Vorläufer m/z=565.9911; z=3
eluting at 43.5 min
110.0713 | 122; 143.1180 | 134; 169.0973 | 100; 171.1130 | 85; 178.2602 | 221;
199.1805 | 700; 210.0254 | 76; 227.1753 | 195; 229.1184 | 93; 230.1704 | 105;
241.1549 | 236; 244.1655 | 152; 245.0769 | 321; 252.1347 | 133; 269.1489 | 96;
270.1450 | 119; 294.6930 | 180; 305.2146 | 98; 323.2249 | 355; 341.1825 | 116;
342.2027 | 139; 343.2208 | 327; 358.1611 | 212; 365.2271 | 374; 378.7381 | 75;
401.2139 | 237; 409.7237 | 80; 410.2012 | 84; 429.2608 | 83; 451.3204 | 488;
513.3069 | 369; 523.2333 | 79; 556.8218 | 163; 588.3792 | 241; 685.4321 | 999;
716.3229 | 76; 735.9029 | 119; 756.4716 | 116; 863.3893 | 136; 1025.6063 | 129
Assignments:
m/z 110.0713: imm. H
m/z 169.0973: internal PA
m/z 199.1805: a2
m/z 227.1753: b2
m/z 229.1184: internal LD
m/z 245.0769: internal DE
m/z 252.1347: internal PAT-H2O
m/z 270.1450: internal PAT
m/z 294.6930: y2 2+
m/z 305.2146: intact tag
m/z 341.1825: internal PATA
m/z 342.2027: b3
m/z 343.2208: y3 2+
m/z 358.1611: internal LDE
m/z 378.7381: y4 2+
m/z 429.2608: y5 2+
m/z 451.3204: y1
m/z 513.3069: y7 2+
m/z 556.8218: y8 2+
m/z 588.3792: y2
m/z 685.4321: y3
m/z 756.4716: y4
m/z 1025.6063: y7
Best match: LLDELSPATAPHK(tmtpro) (almost certain, 99%)
Mods: a TMTpro tag on K13; Chemical formula: C70[13C]7H127N17[15N]2O23; Calculated monoisotopic mass: 1694.9528 Da; Error: -0.8 ppm; Matched intensity: 68%; Species: Mus musculus; Measured neutral mass: 1694.951 Da

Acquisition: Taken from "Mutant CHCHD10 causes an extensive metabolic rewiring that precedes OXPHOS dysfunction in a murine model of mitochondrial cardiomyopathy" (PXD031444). Sampled organism(s): Mus musculus. The sample: material: heart. Proteolysis was carried out with trypsin. Instrument: Orbitrap Fusion Lumos, HCD.